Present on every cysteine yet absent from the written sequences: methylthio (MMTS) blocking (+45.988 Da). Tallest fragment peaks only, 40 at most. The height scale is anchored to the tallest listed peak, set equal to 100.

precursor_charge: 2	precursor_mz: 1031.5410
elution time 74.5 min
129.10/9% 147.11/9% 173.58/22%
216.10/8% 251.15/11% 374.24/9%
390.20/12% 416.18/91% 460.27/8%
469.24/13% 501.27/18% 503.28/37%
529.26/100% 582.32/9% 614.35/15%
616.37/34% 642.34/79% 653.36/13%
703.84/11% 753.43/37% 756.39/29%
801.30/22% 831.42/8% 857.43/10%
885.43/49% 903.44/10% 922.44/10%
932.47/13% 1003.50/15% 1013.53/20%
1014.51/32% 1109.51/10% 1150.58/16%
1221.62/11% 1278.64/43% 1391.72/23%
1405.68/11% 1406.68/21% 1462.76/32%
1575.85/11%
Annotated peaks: y(1) +K 147.11; y(4) +LAE 460.27; y(7) +NQE 831.42; y(8) +T 932.47; y(9) +A 1003.50; y(10) +F 1150.58; y(11) +A 1221.62; y(12) +G 1278.64; y(13) +L 1391.72; y(14) +A 1462.76; y(15) +I 1575.85; b(2) +SQ 216.10; y(1)-H2O 129.10; b(5)-H2O 469.24; b(6)-H2O 582.32; b(7)-H2O 653.36
First choice: SQGTLIALGAFATNQELAEK - almost certain, 99%
Chemical formula: C90H148N24O31; Calculated monoisotopic mass: 2061.0742 Da; Explained intensity: 26%; Bonds covered: 12 of 19; Observed mass: 2061.067 Da; Cleavage: one end was not made by the enzyme; Residues the ladder does not order: S1-Q2, G3-L5, N14-E16, L17-E19

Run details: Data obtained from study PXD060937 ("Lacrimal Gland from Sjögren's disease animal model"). The sample was prepared from Mus musculus. Lacrimal glands lysed in 8 M urea buffer, sonicated; 200 µg protein digested with trypsin/Lys-C on S-Trap; nanoLC (C18, 120 min gradient) on Orbitrap Fusion, DDA top-20 HCD, label-free quantitation. Sample conditions: material: lacrimal gland; strain: NOR/LtJ (NOD-derived); health: Sjögren's disease model (dry eye); time: 38 weeks of age; extract: urea lysate, S-Trap tryptic digest. Cleaved with trypsin. The mass spectrometer used was Orbitrap Fusion ETD, with HCD as the fragmentation method.